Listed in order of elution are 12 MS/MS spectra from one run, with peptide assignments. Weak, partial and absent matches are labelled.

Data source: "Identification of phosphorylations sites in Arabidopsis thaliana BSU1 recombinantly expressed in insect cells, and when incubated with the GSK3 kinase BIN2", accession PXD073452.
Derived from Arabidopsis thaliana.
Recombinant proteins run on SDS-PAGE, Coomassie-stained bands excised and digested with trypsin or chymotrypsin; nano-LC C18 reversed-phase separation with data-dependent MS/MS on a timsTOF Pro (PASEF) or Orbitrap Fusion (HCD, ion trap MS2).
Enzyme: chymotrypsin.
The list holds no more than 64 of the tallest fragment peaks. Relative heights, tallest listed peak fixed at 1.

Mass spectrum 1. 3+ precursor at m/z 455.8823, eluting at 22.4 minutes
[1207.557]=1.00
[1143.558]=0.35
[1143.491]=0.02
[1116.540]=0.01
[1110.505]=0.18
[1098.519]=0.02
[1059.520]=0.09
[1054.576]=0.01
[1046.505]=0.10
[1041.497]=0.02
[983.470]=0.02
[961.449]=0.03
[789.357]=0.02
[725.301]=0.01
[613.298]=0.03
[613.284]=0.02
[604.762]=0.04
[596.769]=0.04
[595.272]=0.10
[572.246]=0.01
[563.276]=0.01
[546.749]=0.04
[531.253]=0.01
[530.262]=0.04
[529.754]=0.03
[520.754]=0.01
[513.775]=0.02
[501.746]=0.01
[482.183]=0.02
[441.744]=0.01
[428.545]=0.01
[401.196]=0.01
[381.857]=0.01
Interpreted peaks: 482.18 is y3+ +RC[+57.0215]M[+15.9949], 595.27 is y4+ +I, 1110.51 is y8+, 1207.56 is y9+ +P, 789.36 is y6-CH4SO+, 1046.51 is y8-CH4SO+, 546.75 is y8-H2O++, 1143.56 is y9-CH4SO+, 613.30 is internal-PTREE
Peptide: GTPTREEIRC[+57.0215]M[+15.9949]
Estimated confidence: 70%

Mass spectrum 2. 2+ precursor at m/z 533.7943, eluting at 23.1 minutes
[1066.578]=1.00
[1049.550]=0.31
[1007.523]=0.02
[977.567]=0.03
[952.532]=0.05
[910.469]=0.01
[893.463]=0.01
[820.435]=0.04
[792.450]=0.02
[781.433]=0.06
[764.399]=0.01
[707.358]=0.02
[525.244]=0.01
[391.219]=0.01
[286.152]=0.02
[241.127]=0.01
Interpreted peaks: 781.43 is y7+, 391.22 is y7++, 910.47 is y8+ +E, 286.15 is b2+ +RE, 764.40 is y7-NH3+, 893.46 is y8-NH3+, 707.36 is b6-NH3+, 820.44 is b7-NH3+, 1066.58 is p+
Peptide: REPNARLPN
Estimated confidence: 90%
Formula: C44H75N17O14
Bonds covered: 2 of 8
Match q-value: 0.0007

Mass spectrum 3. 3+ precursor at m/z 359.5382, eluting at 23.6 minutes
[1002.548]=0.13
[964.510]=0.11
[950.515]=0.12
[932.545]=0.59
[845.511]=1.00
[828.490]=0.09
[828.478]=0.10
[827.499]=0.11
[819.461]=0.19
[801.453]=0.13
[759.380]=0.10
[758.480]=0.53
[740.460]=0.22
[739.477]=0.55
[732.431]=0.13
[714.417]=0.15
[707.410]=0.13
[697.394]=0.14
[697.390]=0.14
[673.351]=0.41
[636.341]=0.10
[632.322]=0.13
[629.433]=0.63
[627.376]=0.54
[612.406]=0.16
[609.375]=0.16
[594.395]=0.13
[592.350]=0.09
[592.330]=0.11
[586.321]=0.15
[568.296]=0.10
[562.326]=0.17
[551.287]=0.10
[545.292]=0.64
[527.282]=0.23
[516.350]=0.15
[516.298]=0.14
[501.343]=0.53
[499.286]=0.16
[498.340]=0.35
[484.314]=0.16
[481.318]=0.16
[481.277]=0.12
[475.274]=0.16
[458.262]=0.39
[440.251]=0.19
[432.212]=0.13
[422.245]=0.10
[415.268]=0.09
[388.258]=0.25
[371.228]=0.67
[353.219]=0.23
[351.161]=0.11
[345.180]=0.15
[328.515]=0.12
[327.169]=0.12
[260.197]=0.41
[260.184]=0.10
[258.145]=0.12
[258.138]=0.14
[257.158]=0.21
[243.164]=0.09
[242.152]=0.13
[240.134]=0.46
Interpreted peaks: 260.20 is y2+ +KL, 388.26 is y3+ +Q, 501.34 is y4+ +I, 629.43 is y5+ +K, 758.48 is y6+ +E, 845.51 is y7+ +S, 932.55 is y8+ +S, 345.18 is b7++, 371.23 is y3-NH3+, 484.31 is y4-NH3+, 612.41 is y5-NH3+, 740.46 is y6-H2O+, 827.50 is y7-H2O+, 828.48 is y7-NH3+, 458.26 is y8-NH3++, 1002.55 is y9-NH3+, 240.13 is internal-EK-H2O, 242.15 is internal-IQ, 258.15 is internal-EK, 432.21 is internal-SSEK, 498.34 is internal-KIQK, 499.29 is internal-EKIQ
Peptide: GSSSEKIQKL
Estimated confidence: 99%
Formula: C45H81N13O17
Bonds covered: 7 of 9
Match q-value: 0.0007
Species: Bos taurus

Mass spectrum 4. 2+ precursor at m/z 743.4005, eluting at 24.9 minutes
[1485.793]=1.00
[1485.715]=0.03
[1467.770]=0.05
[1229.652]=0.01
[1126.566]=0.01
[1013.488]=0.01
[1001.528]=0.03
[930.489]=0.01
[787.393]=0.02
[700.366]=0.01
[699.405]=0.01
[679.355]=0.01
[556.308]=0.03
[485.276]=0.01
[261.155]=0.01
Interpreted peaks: 261.16 is y2+ +NK, 699.41 is y6+, 930.49 is y9+ +GSS, 1001.53 is y10+ +A, 1229.65 is y12+ +EV, 679.36 is y13++ +Q, 485.28 is b4+, 556.31 is b5+ +A, 700.37 is b7+ +GS, 787.39 is b8+ +S, 1013.49 is b10+ +PE, 1126.57 is b11+ +L, 1485.79 is p+
Peptide: KQEVAGSSPELVNK
Estimated confidence: 90%
Formula: C63H108N18O23
Bonds covered: 9 of 13
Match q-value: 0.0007

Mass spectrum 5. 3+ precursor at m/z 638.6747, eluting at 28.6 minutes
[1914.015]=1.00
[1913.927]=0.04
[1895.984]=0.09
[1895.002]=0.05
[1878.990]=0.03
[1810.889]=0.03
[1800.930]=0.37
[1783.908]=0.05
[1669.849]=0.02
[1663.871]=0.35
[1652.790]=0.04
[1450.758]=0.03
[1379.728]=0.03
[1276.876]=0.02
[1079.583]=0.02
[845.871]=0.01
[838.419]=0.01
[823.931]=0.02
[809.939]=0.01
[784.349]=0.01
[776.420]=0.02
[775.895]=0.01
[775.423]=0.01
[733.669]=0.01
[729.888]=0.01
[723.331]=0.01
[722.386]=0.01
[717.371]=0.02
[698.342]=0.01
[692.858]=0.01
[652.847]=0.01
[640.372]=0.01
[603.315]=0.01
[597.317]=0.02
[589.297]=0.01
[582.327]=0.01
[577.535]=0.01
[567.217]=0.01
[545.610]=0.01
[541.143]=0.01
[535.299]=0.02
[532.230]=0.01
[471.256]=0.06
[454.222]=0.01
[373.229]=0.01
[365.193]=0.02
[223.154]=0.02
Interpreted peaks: 471.26 is y4+, 1379.73 is y12+, 1450.76 is y13+ +A, 775.42 is y14++ +V, 1663.87 is y15+ +N, 1800.93 is y16+ +H, 365.19 is b3+ +IHN, 535.30 is b5+ +VA, 722.39 is b13++, 582.33 is y5-NH3+, 603.32 is y10-H2O++, 652.85 is y11-H2O++, 717.37 is y13-NH3++, 823.93 is y15-NH3++, 1783.91 is y16-NH3+, 223.15 is a2+, 1914.02 is p+
Peptide: IHNVAGVCHRDLKPQNL
Estimated confidence: 90%
Formula: C82H136N28O23S
Bonds covered: 6 of 16

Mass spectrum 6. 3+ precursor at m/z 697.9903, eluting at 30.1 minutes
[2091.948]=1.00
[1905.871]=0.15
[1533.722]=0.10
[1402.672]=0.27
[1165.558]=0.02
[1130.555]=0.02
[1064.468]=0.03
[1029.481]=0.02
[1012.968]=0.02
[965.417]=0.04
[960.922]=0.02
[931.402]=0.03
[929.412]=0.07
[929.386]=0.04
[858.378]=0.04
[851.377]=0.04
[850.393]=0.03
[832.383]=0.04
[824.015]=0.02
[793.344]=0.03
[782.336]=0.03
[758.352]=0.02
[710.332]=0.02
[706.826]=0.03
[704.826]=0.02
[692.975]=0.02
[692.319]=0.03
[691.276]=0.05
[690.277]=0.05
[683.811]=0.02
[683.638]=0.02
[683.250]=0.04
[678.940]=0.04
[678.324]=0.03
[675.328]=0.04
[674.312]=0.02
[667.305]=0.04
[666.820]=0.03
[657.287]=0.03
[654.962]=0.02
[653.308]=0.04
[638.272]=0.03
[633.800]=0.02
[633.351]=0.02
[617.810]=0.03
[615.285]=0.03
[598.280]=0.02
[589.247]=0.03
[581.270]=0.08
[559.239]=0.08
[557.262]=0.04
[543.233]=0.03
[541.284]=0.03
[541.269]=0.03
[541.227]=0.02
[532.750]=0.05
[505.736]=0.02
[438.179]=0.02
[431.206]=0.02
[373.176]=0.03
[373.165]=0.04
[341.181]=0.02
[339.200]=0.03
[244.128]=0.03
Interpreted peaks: 541.27 is y5+, 793.34 is y7+ +HD, 850.39 is y8+ +G, 965.42 is y9+ +D, 1064.47 is y10+ +V, 532.75 is y10++, 653.31 is y13++ +AAV, 1402.67 is y14+ +P, 1533.72 is y15+ +M, 1905.87 is y18+ +DKE, 674.31 is y19+++ +D, 559.24 is b5+, 690.28 is b6+ +M, 858.38 is b8+ +PA, 929.41 is b9+ +A, 832.38 is y8-H2O+, 758.35 is y15-H2O++, 541.23 is b5-H2O+, 505.74 is b10-H2O++, 692.32 is p-NH3+++, 2091.95 is p+, 373.18 is internal-DKE
Peptide: ADDKEMPAAVVDGHDQVTGH
Estimated confidence: 99%
Formula: C86H134N26O33S
Bonds covered: 12 of 19
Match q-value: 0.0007
Species: Arabidopsis thaliana

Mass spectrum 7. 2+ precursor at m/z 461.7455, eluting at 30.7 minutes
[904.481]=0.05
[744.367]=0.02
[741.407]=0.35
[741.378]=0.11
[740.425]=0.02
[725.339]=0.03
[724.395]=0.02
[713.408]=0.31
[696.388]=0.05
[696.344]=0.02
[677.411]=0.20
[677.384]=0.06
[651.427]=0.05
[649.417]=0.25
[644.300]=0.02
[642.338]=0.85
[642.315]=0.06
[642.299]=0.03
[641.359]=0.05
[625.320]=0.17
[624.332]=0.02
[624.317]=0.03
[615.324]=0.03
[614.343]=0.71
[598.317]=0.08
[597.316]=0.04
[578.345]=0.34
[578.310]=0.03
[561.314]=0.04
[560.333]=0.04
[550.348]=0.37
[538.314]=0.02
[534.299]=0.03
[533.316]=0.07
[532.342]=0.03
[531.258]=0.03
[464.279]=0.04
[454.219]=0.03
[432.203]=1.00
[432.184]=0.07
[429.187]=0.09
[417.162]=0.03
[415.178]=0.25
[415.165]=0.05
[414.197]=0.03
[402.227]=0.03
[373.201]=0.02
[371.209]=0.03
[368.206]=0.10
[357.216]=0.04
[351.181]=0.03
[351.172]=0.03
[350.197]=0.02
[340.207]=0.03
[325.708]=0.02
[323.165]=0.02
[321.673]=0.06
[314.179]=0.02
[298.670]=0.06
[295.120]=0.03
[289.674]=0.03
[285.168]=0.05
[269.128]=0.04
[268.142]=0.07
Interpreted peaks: 285.17 is b2+ +QR, 432.20 is b3+ +M[+15.9949], 642.34 is b5+ +PL, 321.67 is b5++, 741.41 is b6+ +V, 371.21 is b6++, 268.14 is b2-NH3+, 368.21 is b3-CH4SO+, 414.20 is b3-H2O+, 415.18 is b3-NH3+, 578.35 is b5-CH4SO+, 624.33 is b5-H2O+, 677.41 is b6-CH4SO+, 614.34 is a5+
Peptide: QRM[+15.9949]PLVY
Estimated confidence: 95%
Formula: C41H67N11O11S
Bonds covered: 4 of 6
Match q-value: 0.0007

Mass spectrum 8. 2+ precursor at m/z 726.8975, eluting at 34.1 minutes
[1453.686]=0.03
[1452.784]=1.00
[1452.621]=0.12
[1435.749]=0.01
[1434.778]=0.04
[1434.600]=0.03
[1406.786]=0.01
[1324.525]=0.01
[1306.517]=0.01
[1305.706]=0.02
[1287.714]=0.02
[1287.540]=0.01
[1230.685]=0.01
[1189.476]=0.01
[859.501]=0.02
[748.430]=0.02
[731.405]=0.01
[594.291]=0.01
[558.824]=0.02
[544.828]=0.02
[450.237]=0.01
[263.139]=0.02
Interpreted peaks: 450.24 is y5+, 594.29 is y7+ +GS, 731.41 is b7+, 859.50 is b8+ +K, 558.82 is b11++ +GSL, 1230.69 is b13+ +GG, 1287.71 is b14+ +G, 1452.78 is p+
Peptide: SLRISSSKGSLGGGF
Estimated confidence: 90%
Formula: C62H105N19O21
Bonds covered: 6 of 14
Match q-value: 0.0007
Species: Homo sapiens

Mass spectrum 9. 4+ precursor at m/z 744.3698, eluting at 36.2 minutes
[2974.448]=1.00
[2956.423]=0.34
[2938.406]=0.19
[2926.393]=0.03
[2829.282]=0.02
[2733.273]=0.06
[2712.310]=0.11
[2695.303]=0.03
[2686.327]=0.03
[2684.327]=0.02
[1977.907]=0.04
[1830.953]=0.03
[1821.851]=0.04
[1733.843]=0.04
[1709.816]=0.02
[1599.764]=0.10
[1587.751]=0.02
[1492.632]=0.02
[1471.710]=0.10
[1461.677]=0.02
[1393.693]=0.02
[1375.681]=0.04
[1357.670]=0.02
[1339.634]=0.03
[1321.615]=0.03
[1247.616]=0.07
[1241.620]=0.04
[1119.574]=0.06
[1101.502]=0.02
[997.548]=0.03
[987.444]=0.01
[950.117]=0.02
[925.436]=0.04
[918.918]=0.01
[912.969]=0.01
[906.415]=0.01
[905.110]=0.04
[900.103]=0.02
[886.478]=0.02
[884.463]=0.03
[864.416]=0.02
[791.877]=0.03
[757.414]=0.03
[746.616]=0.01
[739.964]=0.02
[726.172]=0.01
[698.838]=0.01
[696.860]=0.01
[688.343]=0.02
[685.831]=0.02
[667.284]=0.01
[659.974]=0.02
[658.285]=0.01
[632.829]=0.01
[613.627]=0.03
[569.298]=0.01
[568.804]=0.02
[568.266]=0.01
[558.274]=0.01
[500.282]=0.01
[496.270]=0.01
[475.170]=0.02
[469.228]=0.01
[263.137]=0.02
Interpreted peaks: 263.14 is y2+ +PF, 884.46 is y7+, 997.55 is y8+ +L, 1241.62 is y10+ +DE, 685.83 is y11++ +E, 1471.71 is y12+ +T, 1599.76 is y13+ +Q, 864.42 is y14++ +Q, 2733.27 is y22+, 1119.57 is b9+, 1247.62 is b10+ +Q, 1375.68 is b11+ +Q, 688.34 is b11++, 1733.84 is b14+ +QTE, 1977.91 is b16+ +DE, 659.97 is b16+++, 2712.31 is b22+, 791.88 is y13-NH3++, 1709.82 is y14-H2O+, 2829.28 is y23-NH3+, 757.41 is b6-NH3+, 1357.67 is b11-H2O+, 1587.75 is b13-NH3+, 1101.50 is b18-NH3++, 2695.30 is b22-NH3+, 2684.33 is a22+, 2974.45 is p+, 475.17 is internal-TEDE
Peptide: KIEKFQSEEQQQTEDELQDKIHPF
Estimated confidence: 90%
Formula: C130H200N34O46
Bonds covered: 10 of 23
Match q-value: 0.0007
Species: Bos taurus

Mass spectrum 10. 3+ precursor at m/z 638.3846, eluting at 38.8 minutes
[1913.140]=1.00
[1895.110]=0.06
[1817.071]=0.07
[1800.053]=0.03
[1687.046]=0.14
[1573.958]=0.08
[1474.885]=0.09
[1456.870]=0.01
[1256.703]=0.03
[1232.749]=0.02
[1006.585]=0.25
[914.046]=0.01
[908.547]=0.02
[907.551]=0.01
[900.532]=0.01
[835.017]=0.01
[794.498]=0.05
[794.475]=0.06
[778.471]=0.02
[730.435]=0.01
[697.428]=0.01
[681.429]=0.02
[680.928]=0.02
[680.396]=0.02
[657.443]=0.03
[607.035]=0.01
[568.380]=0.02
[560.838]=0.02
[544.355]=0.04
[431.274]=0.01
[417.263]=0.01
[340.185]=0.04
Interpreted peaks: 544.36 is y4+, 657.44 is y5+ +I, 794.50 is y6+ +H, 1006.59 is y8+ +PD, 1232.75 is y10+ +LI, 680.93 is y11++ +K, 1474.89 is y12+ +N, 1573.96 is y13+ +V, 1687.05 is y14+ +L, 908.55 is y15++ +E, 340.19 is b3+ +PEL, 794.48 is b7+, 907.55 is b8+ +I, 1256.70 is b11+ +PDH, 1456.87 is y12-H2O+, 778.47 is y13-H2O++, 835.02 is y14-H2O++, 1913.14 is p+, 681.43 is y11++ isotope
Peptide: PELVNKLIPDHIKRQL
Estimated confidence: 99%
Formula: C87H149N25O23
Bonds covered: 11 of 15
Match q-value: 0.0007

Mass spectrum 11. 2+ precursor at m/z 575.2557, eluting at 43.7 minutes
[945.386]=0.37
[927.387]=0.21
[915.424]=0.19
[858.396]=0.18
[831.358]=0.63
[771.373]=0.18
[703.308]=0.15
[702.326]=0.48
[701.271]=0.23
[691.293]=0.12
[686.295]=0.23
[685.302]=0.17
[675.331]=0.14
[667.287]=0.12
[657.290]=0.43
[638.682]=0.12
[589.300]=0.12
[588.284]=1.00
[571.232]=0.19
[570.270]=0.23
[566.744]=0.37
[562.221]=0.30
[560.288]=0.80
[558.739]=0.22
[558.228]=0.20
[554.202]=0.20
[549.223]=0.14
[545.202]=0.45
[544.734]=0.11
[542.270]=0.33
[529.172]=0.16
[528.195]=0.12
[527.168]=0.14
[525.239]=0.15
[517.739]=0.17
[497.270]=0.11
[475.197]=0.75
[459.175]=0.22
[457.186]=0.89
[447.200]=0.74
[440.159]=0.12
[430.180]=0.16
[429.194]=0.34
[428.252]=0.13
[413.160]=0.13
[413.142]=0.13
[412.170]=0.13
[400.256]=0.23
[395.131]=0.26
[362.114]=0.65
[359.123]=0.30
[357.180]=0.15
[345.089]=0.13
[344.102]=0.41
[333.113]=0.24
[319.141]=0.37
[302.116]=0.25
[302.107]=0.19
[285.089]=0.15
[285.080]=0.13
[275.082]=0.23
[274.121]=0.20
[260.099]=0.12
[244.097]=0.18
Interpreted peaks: 319.14 is y2+ +NW, 562.22 is y4+ +NE, 275.08 is b3+ +C[+57.0215]GG, 362.11 is b4+ +S, 475.20 is b5+ +L, 588.28 is b6+ +I, 702.33 is b7+ +N, 302.12 is y2-NH3+, 545.20 is y4-NH3+, 771.37 is y6-NH3+, 858.40 is y7-NH3+, 915.42 is y8-NH3+, 344.10 is b4-H2O+, 457.19 is b5-H2O+, 570.27 is b6-H2O+, 685.30 is b7-NH3+, 447.20 is a5+, 560.29 is a6+, 566.74 is p-NH3++, 357.18 is internal-INE, 428.25 is internal-SLIN
Peptide: C[+57.0215]GGSLINENW
Estimated confidence: 99%
Formula: C48H72N14O17S
Bonds covered: 6 of 9
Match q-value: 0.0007
Species: Bos taurus

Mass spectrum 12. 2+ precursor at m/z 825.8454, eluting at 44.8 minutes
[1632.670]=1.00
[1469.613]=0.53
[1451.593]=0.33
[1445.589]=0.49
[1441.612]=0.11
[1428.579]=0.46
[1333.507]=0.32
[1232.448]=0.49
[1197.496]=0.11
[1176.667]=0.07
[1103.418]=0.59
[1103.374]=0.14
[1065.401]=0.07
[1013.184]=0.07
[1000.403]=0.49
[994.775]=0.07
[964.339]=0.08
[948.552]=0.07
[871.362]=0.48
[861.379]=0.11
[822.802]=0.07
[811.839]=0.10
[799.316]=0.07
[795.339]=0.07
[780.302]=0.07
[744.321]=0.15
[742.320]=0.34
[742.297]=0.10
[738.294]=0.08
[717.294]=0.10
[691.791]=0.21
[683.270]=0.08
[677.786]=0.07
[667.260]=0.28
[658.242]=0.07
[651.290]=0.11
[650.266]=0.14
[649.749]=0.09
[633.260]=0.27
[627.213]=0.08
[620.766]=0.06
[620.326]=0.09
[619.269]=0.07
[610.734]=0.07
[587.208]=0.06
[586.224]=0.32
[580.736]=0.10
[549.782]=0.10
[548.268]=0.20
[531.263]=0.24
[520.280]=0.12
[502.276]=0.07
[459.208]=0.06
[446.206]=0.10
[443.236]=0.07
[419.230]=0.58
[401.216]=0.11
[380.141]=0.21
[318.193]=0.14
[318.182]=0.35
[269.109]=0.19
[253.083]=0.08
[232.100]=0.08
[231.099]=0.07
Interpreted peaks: 269.11 is y2+ +SY, 586.22 is y5+ +MGE, 742.32 is y6+ +R, 871.36 is y7+ +E, 1000.40 is y8+ +E, 1103.42 is y9+ +C, 1232.45 is y10+ +E, 1333.51 is y11+ +T, 667.26 is y11++, 318.18 is b3+ +GFL, 419.23 is b4+ +T, 548.27 is b5+ +E, 651.29 is b6+ +C, 691.79 is b12++, 1469.61 is b13+ +S, 380.14 is y3-H2O+, 658.24 is y11-H2O++, 1428.58 is y12-H2O+, 401.22 is b4-H2O+, 633.26 is b6-H2O+, 683.27 is b12-NH3++, 1451.59 is b13-H2O+, 520.28 is a5+, 1441.61 is a13+, 231.10 is internal-TE
Peptide: GFLTECEERMGESY
Estimated confidence: 99%
Formula: C69H103N17O26S2
Bonds covered: 9 of 13